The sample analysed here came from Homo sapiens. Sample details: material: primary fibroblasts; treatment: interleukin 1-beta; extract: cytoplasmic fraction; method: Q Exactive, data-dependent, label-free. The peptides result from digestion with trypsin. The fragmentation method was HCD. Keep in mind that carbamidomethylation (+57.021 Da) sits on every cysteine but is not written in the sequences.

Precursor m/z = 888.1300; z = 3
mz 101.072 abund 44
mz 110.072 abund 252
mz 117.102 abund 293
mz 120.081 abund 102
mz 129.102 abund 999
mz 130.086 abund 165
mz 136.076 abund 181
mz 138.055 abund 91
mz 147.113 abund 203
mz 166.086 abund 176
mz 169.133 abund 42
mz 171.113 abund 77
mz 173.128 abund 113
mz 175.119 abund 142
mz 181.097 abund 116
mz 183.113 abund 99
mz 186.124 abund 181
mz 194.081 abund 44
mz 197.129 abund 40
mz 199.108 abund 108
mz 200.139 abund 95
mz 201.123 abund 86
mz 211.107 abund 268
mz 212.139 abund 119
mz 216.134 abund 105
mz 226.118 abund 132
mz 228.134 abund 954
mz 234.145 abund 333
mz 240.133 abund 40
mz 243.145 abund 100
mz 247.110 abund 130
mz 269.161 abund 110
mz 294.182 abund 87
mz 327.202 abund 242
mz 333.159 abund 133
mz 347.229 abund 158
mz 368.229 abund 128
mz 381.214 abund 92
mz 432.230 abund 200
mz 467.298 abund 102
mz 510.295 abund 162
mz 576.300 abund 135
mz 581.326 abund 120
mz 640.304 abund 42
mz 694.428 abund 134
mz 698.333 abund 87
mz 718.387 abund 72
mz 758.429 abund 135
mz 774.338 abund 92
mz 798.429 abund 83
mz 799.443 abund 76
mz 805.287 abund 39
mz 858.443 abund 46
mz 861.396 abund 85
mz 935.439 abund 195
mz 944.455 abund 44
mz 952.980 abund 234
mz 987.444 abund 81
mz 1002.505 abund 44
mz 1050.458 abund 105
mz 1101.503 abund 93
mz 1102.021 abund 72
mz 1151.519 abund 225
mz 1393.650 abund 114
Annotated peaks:
ion	m/z
y1 +K	147.11
y2 +S	234.15
y3 +L	347.23
y4 +Y	510.30
y5 +A	581.33
y6 +H	718.39
y8 +GC	935.44
y9 +D	1050.46
y10 +T	1151.52
y11 2+ +K	640.30
y12 +N	1393.65
y17 2+	952.98
y18 2+ +V	1002.51
b2 +VQ	228.13
b3 +V	327.20
b7	758.43
y1-H2O	129.10
y1-NH3	130.09
y2-H2O	216.13
y7-NH3	861.40
y17-NH3 2+	944.46
b2-NH3	211.11
b7-CH4SO	694.43
a2	200.14
internal VP-CO	169.13
internal PT-CO	171.11
internal IS-CO	173.13
internal PT-H2O	181.10
internal IS-H2O	183.11
internal GK	186.12
internal VP	197.13
internal PT	199.11
internal IS	201.12
internal NK	243.15
internal VM(ox)	247.11
internal M(ox)GK	333.16
internal VM(ox)GK	432.23
immonium Q	101.07
immonium H	110.07
immonium Y	136.08
Proposed peptide: VQVM(ox)GKVPTISINKTDGCHAYLSK
ID confidence: 0.99
Alternative assignments: none
Calculated monoisotopic mass: 2661.3618 Da
Intensity explained: 74%
Backbone bonds with an ion: 15 of 23
Protein: Adenylyl cyclase-associated protein 1 (CAP1, Q01518)
Location: 399-422
Protein's organism: Homo sapiens
Observed mass: 2661.368 Da